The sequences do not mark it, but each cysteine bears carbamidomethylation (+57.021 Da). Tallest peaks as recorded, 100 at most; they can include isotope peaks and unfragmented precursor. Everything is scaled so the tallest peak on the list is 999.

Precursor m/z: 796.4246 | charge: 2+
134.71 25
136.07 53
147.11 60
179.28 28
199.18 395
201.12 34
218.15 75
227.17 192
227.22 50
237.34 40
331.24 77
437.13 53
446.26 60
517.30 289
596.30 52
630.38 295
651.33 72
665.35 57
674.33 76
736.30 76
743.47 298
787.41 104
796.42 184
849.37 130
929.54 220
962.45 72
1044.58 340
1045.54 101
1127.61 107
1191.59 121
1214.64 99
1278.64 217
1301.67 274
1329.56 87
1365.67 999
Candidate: LLSSM[Oxidation]DWLIADIAK
Estimated confidence: very high
Modifications: oxidation on M5
Molecular formula: C72H118N16O22S
Theoretical neutral mass: 1590.8327 Da
Error: +1.2 ppm
Matched intensity: 89%
Protein's organism: Drosophila melanogaster
Order taken from the database: none
Fragment ions:
ion	m/z
y1	147.11
a2	199.18
y2-NH3	201.12
y2	218.15
b2	227.17
y3	331.24
int(SSM[Oxidation]D)	437.13
y4	446.26
y5	517.30
y10^2	596.30
y6	630.38
y12-H2O^2	674.33
y7	743.47
precursor-H2O^2	787.41
precursor^2	796.42
b7	849.37
y8	929.54
b8	962.45
y9	1044.58
y10-CH4SO	1127.61
y10	1191.59
y11-CH4SO	1214.64
y11	1278.64
y12-CH4SO	1301.67
y12	1365.67

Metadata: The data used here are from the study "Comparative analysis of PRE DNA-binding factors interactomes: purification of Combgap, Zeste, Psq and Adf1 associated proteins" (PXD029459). Source species: Drosophila melanogaster. S2 nuclear extract immunoprecipitated with antibody-coupled protein A Sepharose, SDS elution, TCA precipitation, SDC reduction/alkylation, trypsin digestion, SDB-RPS StageTip cleanup; nanoLC C18 reverse phase, Orbitrap Fusion Lumos, DDA with HCD. Sample conditions: strain: S2 cells; material: nuclear extract; extract: immunoprecipitation eluate. Proteins were subjected to digestion with trypsin. Instrument of acquisition: Orbitrap Fusion Lumos.